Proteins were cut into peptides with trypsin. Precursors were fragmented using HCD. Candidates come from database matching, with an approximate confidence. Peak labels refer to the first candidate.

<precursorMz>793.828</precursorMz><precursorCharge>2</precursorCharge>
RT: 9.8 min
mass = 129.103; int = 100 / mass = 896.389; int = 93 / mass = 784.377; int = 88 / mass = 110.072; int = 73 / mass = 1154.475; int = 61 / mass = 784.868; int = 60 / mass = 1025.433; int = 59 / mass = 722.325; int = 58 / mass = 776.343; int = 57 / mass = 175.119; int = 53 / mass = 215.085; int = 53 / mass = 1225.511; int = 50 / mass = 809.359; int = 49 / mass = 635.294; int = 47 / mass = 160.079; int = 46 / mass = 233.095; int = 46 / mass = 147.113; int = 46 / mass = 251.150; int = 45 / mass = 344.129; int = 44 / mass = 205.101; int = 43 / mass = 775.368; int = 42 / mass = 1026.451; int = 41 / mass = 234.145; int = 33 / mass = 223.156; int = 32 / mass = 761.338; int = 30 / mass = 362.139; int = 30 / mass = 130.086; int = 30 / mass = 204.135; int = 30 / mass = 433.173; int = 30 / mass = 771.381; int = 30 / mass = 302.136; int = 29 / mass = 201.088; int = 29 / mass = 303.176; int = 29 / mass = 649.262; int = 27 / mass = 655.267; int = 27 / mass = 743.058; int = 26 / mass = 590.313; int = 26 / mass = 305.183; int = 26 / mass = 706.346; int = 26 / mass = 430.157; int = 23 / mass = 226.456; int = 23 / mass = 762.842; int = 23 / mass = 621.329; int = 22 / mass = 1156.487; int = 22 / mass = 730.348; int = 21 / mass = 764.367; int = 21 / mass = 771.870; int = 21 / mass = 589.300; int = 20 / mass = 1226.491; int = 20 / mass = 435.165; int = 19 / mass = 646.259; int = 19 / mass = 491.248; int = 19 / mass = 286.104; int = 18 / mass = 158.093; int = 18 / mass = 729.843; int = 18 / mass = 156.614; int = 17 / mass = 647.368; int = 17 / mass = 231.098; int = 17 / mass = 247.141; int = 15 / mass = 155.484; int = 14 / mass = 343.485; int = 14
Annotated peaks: y(1)-H2O+ = 129.103; y(10)+ = 896.389; y(12)+ = 1154.475; y(11)+ = 1025.433; y(8)+ = 722.325; b(2)-H2O+ = 215.085; y(13)+ = 1225.511; y(9)+ = 809.359; y(7)+ = 635.294; b(2)+ = 233.095; y(1)+ = 147.113; b(3)-H2O+ = 344.129; a(2)+ = 205.101; y(2)+ = 234.145; b(3)+ = 362.139; y(1)-NH3+ = 130.086; b(4)+ = 433.173; y(3)+ = 305.183; y(5)+ = 491.248
Plausible peptides:
  MTEAEESSSGSGEASK [0.99]
Modifications: none
Elemental formula: C60H99N17O31S
Theoretical neutral mass: 1585.6414 Da
Intensity explained: 42%
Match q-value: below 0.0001
Observed mass: 1585.641 Da